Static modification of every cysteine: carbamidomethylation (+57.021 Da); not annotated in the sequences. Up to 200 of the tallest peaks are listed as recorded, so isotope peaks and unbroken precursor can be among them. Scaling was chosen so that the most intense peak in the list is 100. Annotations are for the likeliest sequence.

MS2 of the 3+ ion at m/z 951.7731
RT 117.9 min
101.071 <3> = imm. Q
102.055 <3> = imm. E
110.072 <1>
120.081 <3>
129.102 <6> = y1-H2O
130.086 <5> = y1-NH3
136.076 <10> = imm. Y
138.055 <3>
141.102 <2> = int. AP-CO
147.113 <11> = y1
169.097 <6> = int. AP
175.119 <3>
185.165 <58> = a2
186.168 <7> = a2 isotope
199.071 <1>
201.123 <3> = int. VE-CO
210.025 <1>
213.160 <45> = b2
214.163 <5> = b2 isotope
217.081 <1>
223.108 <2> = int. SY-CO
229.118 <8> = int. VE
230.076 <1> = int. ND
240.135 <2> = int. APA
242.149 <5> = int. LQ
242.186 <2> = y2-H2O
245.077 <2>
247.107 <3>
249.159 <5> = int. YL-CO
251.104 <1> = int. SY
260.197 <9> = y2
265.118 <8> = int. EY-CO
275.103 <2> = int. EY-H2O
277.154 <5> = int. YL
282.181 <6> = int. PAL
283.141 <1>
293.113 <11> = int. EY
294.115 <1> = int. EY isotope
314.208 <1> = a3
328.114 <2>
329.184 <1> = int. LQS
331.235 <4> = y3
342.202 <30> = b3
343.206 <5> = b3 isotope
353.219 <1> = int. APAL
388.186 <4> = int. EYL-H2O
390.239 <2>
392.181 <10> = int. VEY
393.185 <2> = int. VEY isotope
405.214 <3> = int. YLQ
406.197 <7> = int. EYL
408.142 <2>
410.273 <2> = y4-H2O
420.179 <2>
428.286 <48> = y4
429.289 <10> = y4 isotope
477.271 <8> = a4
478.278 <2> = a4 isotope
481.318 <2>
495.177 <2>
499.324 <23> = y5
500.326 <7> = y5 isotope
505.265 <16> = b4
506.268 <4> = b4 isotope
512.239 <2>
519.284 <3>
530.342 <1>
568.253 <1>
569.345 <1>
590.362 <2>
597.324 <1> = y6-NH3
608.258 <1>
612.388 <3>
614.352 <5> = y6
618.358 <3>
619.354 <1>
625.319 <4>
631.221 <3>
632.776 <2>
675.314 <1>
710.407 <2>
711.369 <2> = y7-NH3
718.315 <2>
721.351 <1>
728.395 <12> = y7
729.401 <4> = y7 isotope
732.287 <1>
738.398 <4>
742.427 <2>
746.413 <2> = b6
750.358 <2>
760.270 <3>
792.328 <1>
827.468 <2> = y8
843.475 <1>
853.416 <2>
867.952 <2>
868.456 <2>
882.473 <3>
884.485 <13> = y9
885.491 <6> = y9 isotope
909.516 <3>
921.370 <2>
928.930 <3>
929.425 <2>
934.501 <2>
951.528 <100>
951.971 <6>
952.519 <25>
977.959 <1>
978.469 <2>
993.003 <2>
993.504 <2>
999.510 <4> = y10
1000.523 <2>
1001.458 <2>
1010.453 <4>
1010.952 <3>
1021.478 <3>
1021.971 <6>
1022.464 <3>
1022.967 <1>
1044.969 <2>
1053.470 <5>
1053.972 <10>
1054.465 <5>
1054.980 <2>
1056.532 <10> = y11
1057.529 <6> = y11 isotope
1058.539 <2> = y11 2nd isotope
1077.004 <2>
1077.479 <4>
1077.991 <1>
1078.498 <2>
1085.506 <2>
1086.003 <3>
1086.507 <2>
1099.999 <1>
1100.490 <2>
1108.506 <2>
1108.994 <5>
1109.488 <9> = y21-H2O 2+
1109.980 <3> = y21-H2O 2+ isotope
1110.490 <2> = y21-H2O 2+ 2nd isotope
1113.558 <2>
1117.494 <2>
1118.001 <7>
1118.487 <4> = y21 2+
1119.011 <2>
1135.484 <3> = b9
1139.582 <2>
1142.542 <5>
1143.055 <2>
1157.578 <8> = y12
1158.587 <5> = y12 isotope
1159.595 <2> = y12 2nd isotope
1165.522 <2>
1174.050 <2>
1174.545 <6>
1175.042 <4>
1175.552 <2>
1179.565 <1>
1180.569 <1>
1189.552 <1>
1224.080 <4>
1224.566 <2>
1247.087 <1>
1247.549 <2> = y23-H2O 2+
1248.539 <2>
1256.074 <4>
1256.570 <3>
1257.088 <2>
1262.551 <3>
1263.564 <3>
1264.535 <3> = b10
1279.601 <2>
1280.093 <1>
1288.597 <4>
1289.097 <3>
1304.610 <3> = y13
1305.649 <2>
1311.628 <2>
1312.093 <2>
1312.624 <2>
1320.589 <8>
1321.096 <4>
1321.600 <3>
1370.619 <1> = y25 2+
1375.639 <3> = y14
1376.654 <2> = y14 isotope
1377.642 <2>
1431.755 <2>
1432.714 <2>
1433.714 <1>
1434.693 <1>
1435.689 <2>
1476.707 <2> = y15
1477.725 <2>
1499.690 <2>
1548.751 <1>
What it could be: {"IVEYLQSYDEITAM[Oxidation]TGDGVNDAPALK and an aluminium ion in place of three protons (+23.958 Da), position not fixed by the fragments": "90%"}
Protein match: Sarcoplasmic/endoplasmic reticulum calcium ATPase 1 (Atp2a1, Q8R429) | Position in protein: 687-712 | Protein's organism: Mus musculus

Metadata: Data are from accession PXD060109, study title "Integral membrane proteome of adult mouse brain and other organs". The material is from Mus musculus. Label-free quantitative proteomics of integral membrane fractions from brain and other organs of adult wild-type mice, used to compare the abundance of calcium transport systems (PMCA, NCX, SERCA) across tissues. There is one run per tissue. Proteins were proteolysed with trypsin.